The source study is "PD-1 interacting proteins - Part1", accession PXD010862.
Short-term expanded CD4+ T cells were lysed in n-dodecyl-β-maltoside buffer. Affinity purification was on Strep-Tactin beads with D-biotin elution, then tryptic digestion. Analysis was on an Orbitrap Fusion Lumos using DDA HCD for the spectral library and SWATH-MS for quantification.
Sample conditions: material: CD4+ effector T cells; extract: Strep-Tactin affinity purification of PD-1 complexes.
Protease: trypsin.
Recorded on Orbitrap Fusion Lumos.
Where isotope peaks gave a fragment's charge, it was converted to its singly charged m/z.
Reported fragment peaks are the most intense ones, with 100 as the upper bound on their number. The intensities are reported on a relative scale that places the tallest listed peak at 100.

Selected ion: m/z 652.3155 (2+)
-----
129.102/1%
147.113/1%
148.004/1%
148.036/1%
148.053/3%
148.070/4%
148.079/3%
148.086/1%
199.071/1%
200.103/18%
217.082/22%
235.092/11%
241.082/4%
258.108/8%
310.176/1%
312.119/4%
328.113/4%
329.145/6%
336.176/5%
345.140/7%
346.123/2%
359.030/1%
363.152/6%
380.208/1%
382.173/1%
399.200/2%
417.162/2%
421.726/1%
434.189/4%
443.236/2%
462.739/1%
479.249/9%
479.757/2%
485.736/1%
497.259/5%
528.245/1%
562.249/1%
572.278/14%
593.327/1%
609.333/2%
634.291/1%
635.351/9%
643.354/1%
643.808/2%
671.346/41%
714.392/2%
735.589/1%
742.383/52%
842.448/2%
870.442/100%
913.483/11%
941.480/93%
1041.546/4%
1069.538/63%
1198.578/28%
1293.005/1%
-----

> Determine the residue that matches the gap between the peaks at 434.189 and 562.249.
With a residue mass of 128.059, glutamine (Q) matches the gap of 128.060.

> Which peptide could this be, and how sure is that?
RTGQEVAQAQES 0.99

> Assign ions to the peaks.
200.10 AQ internal, 217.08 y2-18, 235.09 y2, 258.11 QE internal, 329.15 AQE internal, 336.18 b6(2+), 345.14 y3-18, 346.12 y3-17, 363.15 y3, 399.20 AQAQ internal, 417.16 y4-17, 434.19 y4, 443.24 b4, 562.25 y5, 572.28 b5, 643.35 a6, 643.81 parent-17(2+), 671.35 b6, 714.39 a7, 742.38 b7, 842.45 a8, 870.44 b8, 913.48 a9, 941.48 b9, 1041.55 a10, 1069.54 b10, 1198.58 b11

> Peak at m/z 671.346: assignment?
Assignment for m/z 671.346: b6, i.e. the first 6 residues (RTGQEV), charge 1+.

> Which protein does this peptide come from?
Protein FAM107B (Fam107b, Q3TGF2), residues 120 to 131.

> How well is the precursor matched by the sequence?
Expected m/z 652.3155; deviation 0.0 ppm.